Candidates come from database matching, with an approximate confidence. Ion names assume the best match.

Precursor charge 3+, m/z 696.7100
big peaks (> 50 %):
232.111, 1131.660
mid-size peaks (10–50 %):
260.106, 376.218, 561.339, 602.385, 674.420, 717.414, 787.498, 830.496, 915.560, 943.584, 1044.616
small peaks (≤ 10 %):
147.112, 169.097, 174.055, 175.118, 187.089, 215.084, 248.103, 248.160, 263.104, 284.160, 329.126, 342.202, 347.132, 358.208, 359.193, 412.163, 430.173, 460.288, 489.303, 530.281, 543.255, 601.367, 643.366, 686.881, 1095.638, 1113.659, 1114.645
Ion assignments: y1 +R (175.12), y5 (601.37), y6-NH3^2 (342.20)
First choice: VLAFHYILDNDSVIEIAR (low)
Observed mass: 2087.108 Da
Likely interfering peptide: C(cam)VSTLLDLIQTK, 2+, precursor 695.89. Ions: y1 (147.11), y2 (248.16), b2 (260.11), y3 (376.22), y4 (489.30), y5 (602.39), y6 (717.41), y7 (830.50), y8 (943.58), y10 (1131.66)

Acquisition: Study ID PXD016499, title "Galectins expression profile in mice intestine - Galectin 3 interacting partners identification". Taxonomy: Mus musculus. The sample: strain: C57BL/6; material: jejunum enterocytes. The protease used was trypsin. Fragmentation | HCD.